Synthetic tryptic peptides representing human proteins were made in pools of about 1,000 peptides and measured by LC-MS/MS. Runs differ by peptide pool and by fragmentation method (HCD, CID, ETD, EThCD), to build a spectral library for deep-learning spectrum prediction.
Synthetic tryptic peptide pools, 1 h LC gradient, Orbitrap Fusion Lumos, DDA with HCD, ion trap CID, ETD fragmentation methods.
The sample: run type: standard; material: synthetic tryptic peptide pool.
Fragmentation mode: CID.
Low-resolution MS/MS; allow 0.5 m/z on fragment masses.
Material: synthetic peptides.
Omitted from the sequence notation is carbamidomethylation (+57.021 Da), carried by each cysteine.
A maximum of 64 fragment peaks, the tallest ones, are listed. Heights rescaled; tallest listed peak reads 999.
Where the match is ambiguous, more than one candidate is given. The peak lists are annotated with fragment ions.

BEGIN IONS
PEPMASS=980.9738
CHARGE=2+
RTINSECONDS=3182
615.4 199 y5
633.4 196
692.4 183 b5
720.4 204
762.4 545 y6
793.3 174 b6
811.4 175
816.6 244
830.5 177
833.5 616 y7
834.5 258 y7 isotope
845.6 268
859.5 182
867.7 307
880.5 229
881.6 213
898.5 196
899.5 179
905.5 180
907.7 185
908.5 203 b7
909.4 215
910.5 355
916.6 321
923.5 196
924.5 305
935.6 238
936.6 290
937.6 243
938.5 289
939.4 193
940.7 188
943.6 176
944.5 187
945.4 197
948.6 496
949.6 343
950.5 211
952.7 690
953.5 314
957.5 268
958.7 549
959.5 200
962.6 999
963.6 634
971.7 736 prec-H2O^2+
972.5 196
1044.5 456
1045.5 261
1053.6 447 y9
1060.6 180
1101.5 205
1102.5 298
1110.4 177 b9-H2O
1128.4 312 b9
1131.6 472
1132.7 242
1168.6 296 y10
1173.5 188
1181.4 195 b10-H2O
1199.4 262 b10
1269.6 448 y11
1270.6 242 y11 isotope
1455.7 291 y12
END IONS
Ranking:
1. FTEQWTDGYAFQNLIK - 0.99
Formula: C92H129N21O27
Error: -1.9 ppm
Cleavages seen: 7 of 15
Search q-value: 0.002
Measured neutral mass: 1959.933 Da
Cleavage: one end was not made by the enzyme